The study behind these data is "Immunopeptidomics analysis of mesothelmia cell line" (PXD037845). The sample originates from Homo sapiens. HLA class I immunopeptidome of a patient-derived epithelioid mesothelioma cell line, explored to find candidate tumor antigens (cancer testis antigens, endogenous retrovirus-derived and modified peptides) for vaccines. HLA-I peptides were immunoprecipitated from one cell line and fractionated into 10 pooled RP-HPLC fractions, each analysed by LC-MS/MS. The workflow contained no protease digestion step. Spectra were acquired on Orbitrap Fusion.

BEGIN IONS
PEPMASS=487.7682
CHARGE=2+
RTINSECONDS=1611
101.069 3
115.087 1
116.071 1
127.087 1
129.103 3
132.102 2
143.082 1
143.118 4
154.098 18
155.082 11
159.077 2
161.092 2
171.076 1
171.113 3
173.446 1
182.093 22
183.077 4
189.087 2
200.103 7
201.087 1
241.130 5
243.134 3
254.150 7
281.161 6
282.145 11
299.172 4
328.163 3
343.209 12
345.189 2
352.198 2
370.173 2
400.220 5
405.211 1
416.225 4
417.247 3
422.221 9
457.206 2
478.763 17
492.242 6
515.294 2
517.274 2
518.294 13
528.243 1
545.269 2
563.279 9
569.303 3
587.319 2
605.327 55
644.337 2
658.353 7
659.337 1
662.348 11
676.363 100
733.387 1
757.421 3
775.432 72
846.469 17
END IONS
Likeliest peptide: QAVASTREL (almost certain)
Modified residues: none
Chemical formula: C40H71N13O15
Precursor mass error: +2.7 ppm
Matched intensity: 78%
Bond coverage: 7 of 8
Neutral mass: 973.522 Da
Order not shown by the fragments: R7-E8
Marked peaks: 101.069: a1; 132.102: y1; 143.118: AV-CO internal; 159.077: AS internal; 161.092: ST-CO internal; 171.076: ST-H2O internal; 171.113: AV internal; 182.093: b2-H2O; 183.077: b2-NH3; 189.087: ST internal; 200.103: b2; 243.134: y2-H2O; 281.161: b3-H2O; 282.145: b3-NH3; 299.172: b3; 345.189: STR internal; 352.198: b4-H2O; 400.220: y3-NH3; 416.225: ASTR internal; 417.247: y3; 422.221: b8++; 478.763: parent-H2O++; 518.294: y4; 587.319: y5-H2O; 605.327: y5; 658.353: y6-H2O; 659.337: y6-NH3; 676.363: y6; 757.421: y7-H2O; 775.432: y7; 846.469: y8